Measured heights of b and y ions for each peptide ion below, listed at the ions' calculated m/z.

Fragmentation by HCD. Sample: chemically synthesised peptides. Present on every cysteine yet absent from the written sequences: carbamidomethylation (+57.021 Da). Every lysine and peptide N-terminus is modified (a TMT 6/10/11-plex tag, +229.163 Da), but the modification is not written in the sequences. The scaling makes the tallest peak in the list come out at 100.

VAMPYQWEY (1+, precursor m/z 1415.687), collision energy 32
329.239	26	b1
400.276	73	b2
497.203	1	y3
531.316	100	b3
625.262	2	y4
628.369	7	b4
791.432	25	b5
885.378	10	y6
919.491	43	b6
1016.418	3	y7
1105.570	14	b7
1234.613	15	b8

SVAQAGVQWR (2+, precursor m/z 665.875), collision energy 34
175.119	100	y1
317.202	93	b1
361.198	21	y2
416.271	63	b2
487.308	43	b3
489.257	11	y3
588.325	3	y4
615.366	43	b4
645.347	24	y5
686.403	28	b5
716.384	21	y6
743.425	48	b6
842.493	36	b7
844.442	17	y7
915.480	32	y8
970.552	33	b8
1014.548	19	y9
1156.631	8	b9

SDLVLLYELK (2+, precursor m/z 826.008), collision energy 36
317.202	11	b1
376.276	66	y1
432.229	87	b2
489.360	43	y2
545.313	72	b3
618.402	32	y3
644.382	90	b4
757.466	100	b5
781.466	70	y4
870.550	65	b6
894.550	55	y5
1007.634	58	y6
1033.613	21	b7
1106.702	21	y7
1162.656	34	b8
1219.786	22	y8
1275.740	11	b9

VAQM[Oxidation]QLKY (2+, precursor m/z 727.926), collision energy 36
329.239	100	b1
400.276	58	b2
528.334	46	b3
539.339	45	y2
637.389	8	b7++
652.423	22	y3
675.370	7	b4
780.482	18	y4
803.428	8	b5
916.512	3	b6
927.517	4	y5
1126.613	7	y7

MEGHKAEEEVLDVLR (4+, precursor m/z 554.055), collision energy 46
175.119	60	y1
288.203	12	y2
342.670	47	b4++
347.869	45	b5+++
361.211	16	b1
371.548	22	b6+++
387.271	62	y3
414.562	20	b7+++
457.576	9	b8+++
490.253	40	b2
500.590	3	b9+++
502.298	44	y4
521.299	27	b5++
547.275	100	b3
556.316	2	y12+++
556.818	13	b6++
615.382	38	y5
621.339	17	b7++
684.334	8	b4
685.861	20	b8++
714.451	13	y6
750.382	10	b9++
765.440	2	y11++
843.493	6	y7
856.458	1	b11++
972.536	5	y8
1101.579	2	y9
1172.616	2	y10

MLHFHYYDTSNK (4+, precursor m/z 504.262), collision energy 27
245.663	8	y2++
289.179	6	y3++
306.180	4	b3++
353.520	2	b6+++
376.276	78	y1
379.715	4	b4++
407.874	4	b7+++
446.216	44	b8+++
448.244	27	b5++
474.295	6	b2
479.899	21	b9+++
490.319	100	y2
529.776	37	b6++
577.351	25	y3
611.307	16	b7++
668.821	86	b8++
719.345	18	b9++
758.422	8	b4
762.861	5	b10++
895.481	3	b5

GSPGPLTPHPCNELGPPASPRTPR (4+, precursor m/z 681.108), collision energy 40
175.119	15	y1
272.172	10	y2
287.192	6	b1
373.219	4	y3
374.224	26	b2
441.251	3	y8++
489.778	14	y9++
518.288	21	y10++
528.298	89	b4
537.301	5	b9++
550.279	9	y15+++
574.830	19	y11++
625.351	3	b5
626.373	7	y5
639.352	9	y12++
665.842	2	b11++
696.373	25	y13++
713.405	4	y6
722.864	4	b12++
738.435	32	b6
776.388	21	y14++
783.402	3	y22+++
787.385	12	b13++
817.420	3	b22+++
824.915	100	y15++
839.482	50	b7
872.438	9	b15++
881.495	6	y8
893.444	9	y16++
941.971	18	y17++
978.548	6	y9
1035.569	10	y10
1073.594	10	b9
1148.653	3	y11

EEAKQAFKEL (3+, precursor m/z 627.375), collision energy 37
359.213	88	b1
458.779	71	b4++
488.255	82	b2
522.808	100	b5++
558.327	88	b6++
559.292	29	b3
618.402	59	y3
631.861	53	b7++
661.416	35	y7++
696.934	71	y8++
761.456	65	y9++
765.471	47	y4
836.508	47	y5
964.567	24	y6
1115.646	6	b6

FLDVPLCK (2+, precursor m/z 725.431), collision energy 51
376.276	14	y1
377.239	61	b1
490.323	22	b2
536.306	18	y2
537.315	4	y7++
605.350	100	b3
649.390	6	y3
704.418	4	b4
746.443	10	y4

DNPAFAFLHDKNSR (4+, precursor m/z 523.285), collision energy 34
175.119	5	y1
329.184	7	y6+++
345.197	4	b1
366.879	3	y7+++
367.230	22	y4++
415.902	5	y8+++
424.743	9	y5++
439.581	6	y9+++
459.240	100	b2
488.603	5	y10+++
493.272	37	y6++
544.633	2	y12+++
549.815	25	y7++
556.293	2	b3
623.349	36	y8++
627.330	30	b4
658.867	43	y9++
732.401	59	y10++
767.920	4	y11++
774.398	6	b5
845.435	6	b6
848.479	1	y5